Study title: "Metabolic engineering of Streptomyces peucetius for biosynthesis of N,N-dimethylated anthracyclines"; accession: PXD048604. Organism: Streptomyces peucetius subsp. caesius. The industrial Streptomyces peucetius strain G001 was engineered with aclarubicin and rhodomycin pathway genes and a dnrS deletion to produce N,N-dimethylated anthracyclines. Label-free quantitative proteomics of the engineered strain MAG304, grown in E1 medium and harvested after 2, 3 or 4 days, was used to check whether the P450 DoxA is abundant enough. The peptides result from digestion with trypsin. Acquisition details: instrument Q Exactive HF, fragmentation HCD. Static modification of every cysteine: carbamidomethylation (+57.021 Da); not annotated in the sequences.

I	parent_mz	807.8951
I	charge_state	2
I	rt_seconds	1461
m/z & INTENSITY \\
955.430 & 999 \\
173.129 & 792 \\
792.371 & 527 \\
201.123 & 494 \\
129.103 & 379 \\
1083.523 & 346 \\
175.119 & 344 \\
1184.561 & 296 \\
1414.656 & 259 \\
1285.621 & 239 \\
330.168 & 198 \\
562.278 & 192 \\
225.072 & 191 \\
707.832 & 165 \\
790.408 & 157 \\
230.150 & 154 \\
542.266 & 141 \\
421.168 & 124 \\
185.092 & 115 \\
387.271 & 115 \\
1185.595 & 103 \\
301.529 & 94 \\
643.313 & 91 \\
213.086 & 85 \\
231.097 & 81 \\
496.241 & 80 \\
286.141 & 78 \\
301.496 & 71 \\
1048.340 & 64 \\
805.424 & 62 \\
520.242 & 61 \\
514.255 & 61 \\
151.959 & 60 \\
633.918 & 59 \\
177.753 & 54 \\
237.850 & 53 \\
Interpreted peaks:
175.12 → y1
562.28 → y4
792.37 → y6
955.43 → y7
1083.52 → y8
542.27 → y8^2
1184.56 → y9
1285.62 → y10
643.31 → y10^2
1414.66 → y11
707.83 → y11^2
201.12 → b2
330.17 → b3
514.26 → b5-H2O
173.13 → a2
213.09 → ET-H2O internal
230.15 → TK internal
231.10 → ET internal
Proposed sequence: TVETTKYTECVQR [0.99]
Mods: only the fixed ones
Molecular formula: C67H111N19O25S
Precursor error: +2.3 ppm
Share of listed intensity explained: 74%
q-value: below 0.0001
Neutral mass: 1613.776 Da
Order not fixed by the main ion series: T1-V2, T8-E9, C10-Q12